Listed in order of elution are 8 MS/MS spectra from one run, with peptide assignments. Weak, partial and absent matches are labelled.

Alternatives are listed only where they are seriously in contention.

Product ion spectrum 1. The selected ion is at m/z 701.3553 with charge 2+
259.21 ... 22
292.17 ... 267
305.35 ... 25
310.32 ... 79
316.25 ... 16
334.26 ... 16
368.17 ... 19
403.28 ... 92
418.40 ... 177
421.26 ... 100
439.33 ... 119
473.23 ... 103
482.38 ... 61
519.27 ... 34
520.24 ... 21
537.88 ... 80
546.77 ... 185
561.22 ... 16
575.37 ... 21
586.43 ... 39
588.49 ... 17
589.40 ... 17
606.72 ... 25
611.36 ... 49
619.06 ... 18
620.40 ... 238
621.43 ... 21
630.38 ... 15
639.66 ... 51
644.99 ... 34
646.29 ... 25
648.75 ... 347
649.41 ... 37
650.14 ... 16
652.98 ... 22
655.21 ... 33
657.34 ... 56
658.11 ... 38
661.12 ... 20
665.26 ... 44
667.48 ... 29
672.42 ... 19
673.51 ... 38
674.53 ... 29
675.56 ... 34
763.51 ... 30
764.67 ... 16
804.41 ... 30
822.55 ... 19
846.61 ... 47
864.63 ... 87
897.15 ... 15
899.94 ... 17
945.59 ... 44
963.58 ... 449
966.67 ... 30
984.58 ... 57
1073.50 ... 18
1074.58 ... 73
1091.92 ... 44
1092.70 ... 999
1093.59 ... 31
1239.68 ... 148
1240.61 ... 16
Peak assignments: 292.17 = y3-H2O, 310.32 = y3, 418.40 = b1, 421.26 = y4-H2O, 439.33 = y4, 620.40 = a3, 648.75 = b3, 763.51 = b4, 764.67 = b4 isotope, 846.61 = b5-H2O, 864.63 = b5, 945.59 = b6-H2O, 963.58 = b6, 966.67 = y9-H2O, 984.58 = y9, 1092.70 = b7, 1093.59 = b7 isotope, 1239.68 = b8, 1240.61 = b8 isotope
Candidate: (+304.21)-ITEDTVEFGS (prob. 0.99)
Elemental formula: C54[13C]7H96N13[15N]O23
Matched intensity: 66%
Cleavages seen: 7 of 9
Protein match: ATP-binding cassette sub-family D member 3 (Abcd3, P16970)
Location: 650-659
Observed mass: 1400.696 Da

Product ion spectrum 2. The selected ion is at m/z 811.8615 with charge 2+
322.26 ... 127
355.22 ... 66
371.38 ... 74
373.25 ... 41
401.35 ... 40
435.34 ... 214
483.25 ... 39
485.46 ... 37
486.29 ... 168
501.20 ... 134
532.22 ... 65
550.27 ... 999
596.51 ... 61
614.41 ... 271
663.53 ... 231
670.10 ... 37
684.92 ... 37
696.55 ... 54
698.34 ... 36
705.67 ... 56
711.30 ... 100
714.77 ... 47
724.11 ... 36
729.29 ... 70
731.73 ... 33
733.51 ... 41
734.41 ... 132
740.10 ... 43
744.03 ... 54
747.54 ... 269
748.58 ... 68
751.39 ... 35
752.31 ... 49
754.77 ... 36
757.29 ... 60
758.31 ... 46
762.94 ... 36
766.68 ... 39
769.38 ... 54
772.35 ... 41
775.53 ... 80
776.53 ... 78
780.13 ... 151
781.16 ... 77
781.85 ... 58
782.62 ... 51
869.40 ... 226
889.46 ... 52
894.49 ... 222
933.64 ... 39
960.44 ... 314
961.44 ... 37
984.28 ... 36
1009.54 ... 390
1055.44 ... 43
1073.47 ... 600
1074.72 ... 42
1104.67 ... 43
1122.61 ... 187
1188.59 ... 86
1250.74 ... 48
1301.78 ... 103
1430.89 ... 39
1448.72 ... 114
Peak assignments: 322.26 = y2, 355.22 = b3-H2O, 373.25 = b3, 435.34 = y3, 483.25 = b4-H2O, 501.20 = b4, 550.27 = y4, 614.41 = b5, 663.53 = y5, 711.30 = b6-H2O, 729.29 = b6, 734.41 = y6, 747.54 = y12^2, 889.46 = b7, 894.49 = y7, 960.44 = b8, 961.44 = b8 isotope, 1009.54 = y8, 1055.44 = b9-H2O, 1073.47 = b9, 1104.67 = y9-H2O, 1122.61 = y9, 1188.59 = b10, 1250.74 = y10, 1301.78 = b11, 1448.72 = b12
Candidate: (+42.01)-SDQQLDC(+57.02)ALDLM(+15.99)R (prob. 0.99)
Elemental formula: C64H107N19O26S2
Matched intensity: 69%
Cleavages seen: 11 of 12
Protein match: F-actin-capping protein subunit beta (Capzb, Q5XI32)
Location: 2-14
Observed mass: 1621.708 Da

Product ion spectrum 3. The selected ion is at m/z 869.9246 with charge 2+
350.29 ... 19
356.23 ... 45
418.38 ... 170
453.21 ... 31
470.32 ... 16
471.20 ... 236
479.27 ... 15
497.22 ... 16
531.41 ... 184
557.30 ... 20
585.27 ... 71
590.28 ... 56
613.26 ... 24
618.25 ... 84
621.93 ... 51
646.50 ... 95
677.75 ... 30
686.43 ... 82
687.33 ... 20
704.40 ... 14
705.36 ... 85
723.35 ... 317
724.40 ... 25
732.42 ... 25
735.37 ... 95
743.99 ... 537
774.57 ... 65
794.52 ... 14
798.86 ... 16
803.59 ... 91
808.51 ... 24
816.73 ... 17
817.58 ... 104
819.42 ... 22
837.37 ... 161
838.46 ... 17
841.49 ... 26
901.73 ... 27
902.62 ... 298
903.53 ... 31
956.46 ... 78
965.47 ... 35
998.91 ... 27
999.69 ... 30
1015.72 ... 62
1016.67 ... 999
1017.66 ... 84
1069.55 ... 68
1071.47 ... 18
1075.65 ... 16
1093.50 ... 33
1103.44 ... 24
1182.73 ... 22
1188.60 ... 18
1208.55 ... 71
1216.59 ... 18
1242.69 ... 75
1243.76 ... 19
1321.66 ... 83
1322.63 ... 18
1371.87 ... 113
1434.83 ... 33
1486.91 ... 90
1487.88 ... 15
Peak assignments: 418.38 = b1, 531.41 = b2, 646.50 = b3, 705.36 = y6-H2O, 723.35 = y6, 724.40 = y6 isotope, 774.57 = b4, 819.42 = y7-H2O, 837.37 = y7, 838.46 = y7 isotope, 902.62 = b5, 903.53 = b5 isotope, 965.47 = y8, 999.69 = b6-NH3, 1016.67 = b6, 1017.66 = b6 isotope, 1093.50 = y9, 1208.55 = y10, 1242.69 = b8, 1243.76 = b8 isotope, 1321.66 = y11, 1322.63 = y11 isotope, 1371.87 = b9, 1486.91 = b10, 1487.88 = b10 isotope
Candidate: (+304.21)-LLDQQNPEEDFS (prob. 0.99)
Elemental formula: C68[13C]7H115N18[15N]O28
Matched intensity: 59%
Cleavages seen: 9 of 11
Protein match: Adapter molecule crk (Crk, Q63768)
Location: 293-304
Observed mass: 1737.835 Da

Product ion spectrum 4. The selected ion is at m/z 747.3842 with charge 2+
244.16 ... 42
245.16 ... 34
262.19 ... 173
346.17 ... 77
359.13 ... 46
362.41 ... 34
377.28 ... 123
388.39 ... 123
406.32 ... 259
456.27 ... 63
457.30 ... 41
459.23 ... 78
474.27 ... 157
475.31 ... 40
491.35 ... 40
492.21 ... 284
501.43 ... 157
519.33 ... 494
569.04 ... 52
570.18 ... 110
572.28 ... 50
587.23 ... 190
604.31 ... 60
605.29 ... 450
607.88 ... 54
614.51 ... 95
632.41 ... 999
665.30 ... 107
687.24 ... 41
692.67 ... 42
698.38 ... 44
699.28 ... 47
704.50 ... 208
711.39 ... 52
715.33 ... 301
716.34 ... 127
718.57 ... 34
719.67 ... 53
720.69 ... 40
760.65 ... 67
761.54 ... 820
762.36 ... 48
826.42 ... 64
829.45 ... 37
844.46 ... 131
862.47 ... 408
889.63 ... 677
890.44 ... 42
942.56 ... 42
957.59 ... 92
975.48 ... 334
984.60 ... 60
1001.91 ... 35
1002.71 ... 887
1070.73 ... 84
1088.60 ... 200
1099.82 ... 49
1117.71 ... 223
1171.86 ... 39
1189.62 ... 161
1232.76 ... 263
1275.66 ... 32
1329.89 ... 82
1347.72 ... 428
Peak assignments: 244.16 = y2-H2O, 262.19 = y2, 359.13 = y3-H2O, 377.28 = y3, 406.32 = b1, 474.27 = y4-H2O, 475.31 = y4-H2O isotope, 491.35 = a2, 492.21 = y4, 501.43 = b2-H2O, 519.33 = b2, 587.23 = y5-H2O, 605.29 = y5, 614.51 = b3-H2O, 632.41 = b3, 761.54 = b4, 762.36 = b4 isotope, 844.46 = y7-H2O, 862.47 = y7, 889.63 = b5, 890.44 = b5 isotope, 975.48 = y8, 984.60 = b6-H2O, 1002.71 = b6, 1088.60 = y9, 1099.82 = b7-H2O, 1117.71 = b7, 1232.76 = b8, 1329.89 = b9-H2O, 1347.72 = b9
Candidate: (+304.21)-TLLEQLDDDQ (prob. 0.99)
Elemental formula: C56[13C]7H104N15[15N]O25
Matched intensity: 76%
Cleavages seen: 9 of 9
Protein match: Pre-mRNA processing factor 40 homolog A (Prpf40a, A0A8I5ZVY5)
Location: 1007-1016
Observed mass: 1492.754 Da

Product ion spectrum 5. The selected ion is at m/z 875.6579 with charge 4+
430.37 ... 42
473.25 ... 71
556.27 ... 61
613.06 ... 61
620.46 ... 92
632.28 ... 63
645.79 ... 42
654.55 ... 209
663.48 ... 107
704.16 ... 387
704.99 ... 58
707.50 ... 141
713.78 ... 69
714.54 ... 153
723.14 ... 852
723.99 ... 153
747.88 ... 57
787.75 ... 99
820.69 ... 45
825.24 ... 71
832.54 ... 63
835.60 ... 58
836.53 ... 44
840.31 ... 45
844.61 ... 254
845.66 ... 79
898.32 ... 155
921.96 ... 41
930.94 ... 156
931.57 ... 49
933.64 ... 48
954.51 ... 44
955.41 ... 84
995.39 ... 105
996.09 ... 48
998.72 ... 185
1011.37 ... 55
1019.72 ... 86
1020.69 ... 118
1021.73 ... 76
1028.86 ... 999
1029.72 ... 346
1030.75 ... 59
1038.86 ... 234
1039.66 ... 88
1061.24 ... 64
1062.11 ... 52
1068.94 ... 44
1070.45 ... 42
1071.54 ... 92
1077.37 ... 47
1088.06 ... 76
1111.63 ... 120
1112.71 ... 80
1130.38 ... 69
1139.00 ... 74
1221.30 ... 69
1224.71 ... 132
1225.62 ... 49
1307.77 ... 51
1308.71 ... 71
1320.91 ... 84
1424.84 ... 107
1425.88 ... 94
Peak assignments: 473.25 = y4, 620.46 = y5, 663.48 = b9^2, 707.50 = y6, 723.14 = y13^2, 787.75 = y14^2, 844.61 = y15^2, 898.32 = b14-H2O^2, 995.39 = y18^2, 1019.72 = b16-H2O^2, 1028.86 = b16^2, 1038.86 = y19^2, 1077.37 = b17^2, 1088.06 = y20^2, 1111.63 = b7, 1112.71 = b7 isotope, 1224.71 = b8, 1225.62 = b8 isotope, 1307.77 = b9-H2O, 1308.71 = b9-NH3, 1424.84 = b10, 1425.88 = b10 isotope
Candidate: (+304.21)-DNSDFDLLTVSETANEPPQDEGNSFNSPR (prob. 0.90)
Elemental formula: C140[13C]7H223N40[15N]O58
Matched intensity: 52%
Cleavages seen: 12 of 28
Observed mass: 3498.602 Da

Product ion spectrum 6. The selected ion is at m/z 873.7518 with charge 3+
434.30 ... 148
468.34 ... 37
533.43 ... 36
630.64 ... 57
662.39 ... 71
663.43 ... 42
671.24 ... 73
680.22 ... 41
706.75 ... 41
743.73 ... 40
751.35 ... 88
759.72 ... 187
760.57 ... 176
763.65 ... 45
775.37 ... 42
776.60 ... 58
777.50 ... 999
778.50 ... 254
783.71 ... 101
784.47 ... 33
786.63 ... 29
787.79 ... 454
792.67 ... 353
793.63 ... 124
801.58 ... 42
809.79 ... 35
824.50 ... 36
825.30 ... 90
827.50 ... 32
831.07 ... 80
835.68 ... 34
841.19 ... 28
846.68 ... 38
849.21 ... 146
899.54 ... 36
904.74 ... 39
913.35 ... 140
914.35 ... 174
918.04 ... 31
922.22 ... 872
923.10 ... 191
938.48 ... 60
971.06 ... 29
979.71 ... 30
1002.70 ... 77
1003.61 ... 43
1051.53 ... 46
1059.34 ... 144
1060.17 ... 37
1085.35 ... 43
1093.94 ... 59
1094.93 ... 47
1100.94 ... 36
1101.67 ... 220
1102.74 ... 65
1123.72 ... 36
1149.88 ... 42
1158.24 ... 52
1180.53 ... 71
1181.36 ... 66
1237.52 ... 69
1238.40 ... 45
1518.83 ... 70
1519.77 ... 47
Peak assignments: no assignments
Candidate: no confident match
Observed mass: 2618.234 Da

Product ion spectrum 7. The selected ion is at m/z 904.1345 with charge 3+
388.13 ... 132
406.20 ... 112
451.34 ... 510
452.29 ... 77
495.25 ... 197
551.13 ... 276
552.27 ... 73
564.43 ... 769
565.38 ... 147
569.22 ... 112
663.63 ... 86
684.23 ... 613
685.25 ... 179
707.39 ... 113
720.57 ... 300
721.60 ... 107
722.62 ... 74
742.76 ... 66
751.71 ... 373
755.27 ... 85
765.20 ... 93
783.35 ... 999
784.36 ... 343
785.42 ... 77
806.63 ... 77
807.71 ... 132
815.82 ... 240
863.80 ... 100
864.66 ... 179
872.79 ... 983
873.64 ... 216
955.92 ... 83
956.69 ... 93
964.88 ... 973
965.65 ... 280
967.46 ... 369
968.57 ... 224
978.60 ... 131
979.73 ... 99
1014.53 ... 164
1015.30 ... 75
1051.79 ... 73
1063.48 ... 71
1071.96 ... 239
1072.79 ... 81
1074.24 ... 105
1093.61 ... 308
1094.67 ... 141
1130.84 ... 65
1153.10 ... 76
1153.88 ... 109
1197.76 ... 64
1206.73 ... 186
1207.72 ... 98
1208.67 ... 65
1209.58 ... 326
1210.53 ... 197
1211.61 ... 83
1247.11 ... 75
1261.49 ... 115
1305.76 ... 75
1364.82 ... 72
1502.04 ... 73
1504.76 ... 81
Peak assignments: 388.13 = b3-H2O, 406.20 = b3, 451.34 = y1, 452.29 = y1 isotope, 551.13 = b4-H2O, 552.27 = b4-H2O isotope, 564.43 = y2, 565.38 = y2 isotope, 569.22 = b4, 663.63 = y3, 684.23 = b5, 685.25 = b5 isotope, 720.57 = y4, 721.60 = y4 isotope, 751.71 = y12^2, 783.35 = b6, 784.36 = b6 isotope, 806.63 = y13-H2O^2, 807.71 = y5, 815.82 = y13^2, 864.66 = y6, 872.79 = y14^2, 964.88 = y16^2, 967.46 = b8, 968.57 = b8 isotope, 978.60 = y7, 979.73 = y7 isotope, 1014.53 = y17^2, 1063.48 = b9-H2O, 1071.96 = y18^2, 1074.24 = b20^2, 1093.61 = y8, 1094.67 = y8 isotope, 1130.84 = b21^2, 1153.10 = y19^2, 1206.73 = y9, 1207.72 = y9 isotope, 1209.58 = b10, 1210.53 = b10 isotope, 1261.49 = y21^2, 1305.76 = y10, 1502.04 = y12, 1504.76 = b13
Candidate: (+42.01)-M(+15.99)ESYDVIANQPVVIDNGSGVIK(+304.21) (prob. 0.99)
Elemental formula: C111[13C]7H192N29[15N]O40S
Matched intensity: 83%
Cleavages seen: 18 of 21
Protein match: Alpha-centractin (Actr1a, P85515)
Location: 1-22
Observed mass: 2709.382 Da

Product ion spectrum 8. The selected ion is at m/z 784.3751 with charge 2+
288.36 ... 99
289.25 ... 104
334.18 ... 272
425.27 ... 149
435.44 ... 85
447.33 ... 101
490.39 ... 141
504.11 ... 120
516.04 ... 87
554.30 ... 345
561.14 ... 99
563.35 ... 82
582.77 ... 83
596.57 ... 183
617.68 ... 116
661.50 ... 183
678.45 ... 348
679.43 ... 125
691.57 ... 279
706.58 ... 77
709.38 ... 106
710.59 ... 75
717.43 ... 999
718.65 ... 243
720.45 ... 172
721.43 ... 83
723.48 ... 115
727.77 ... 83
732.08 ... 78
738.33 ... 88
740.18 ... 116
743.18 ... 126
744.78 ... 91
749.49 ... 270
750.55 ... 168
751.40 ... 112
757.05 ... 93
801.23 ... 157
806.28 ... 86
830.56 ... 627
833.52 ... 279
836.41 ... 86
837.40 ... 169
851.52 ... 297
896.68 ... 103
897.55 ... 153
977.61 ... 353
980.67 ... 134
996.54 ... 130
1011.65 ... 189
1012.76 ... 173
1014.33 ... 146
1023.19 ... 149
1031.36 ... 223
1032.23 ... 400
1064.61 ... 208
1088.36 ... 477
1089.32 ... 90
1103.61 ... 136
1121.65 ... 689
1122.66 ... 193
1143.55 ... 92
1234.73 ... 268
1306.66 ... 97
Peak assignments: no assignments
Candidate: no confident match
Observed mass: 1566.736 Da

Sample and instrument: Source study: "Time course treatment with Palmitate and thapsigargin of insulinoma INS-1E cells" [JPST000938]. Organism of origin: Rattus rattus. The sample: material: INS-1E insulinoma cells; strain: INS-1E. Peptides were generated by digestion with trypsin. Acquisition: CID on LTQ Orbitrap Velos. Fragments were measured at unit resolution, so match them within 0.5 m/z.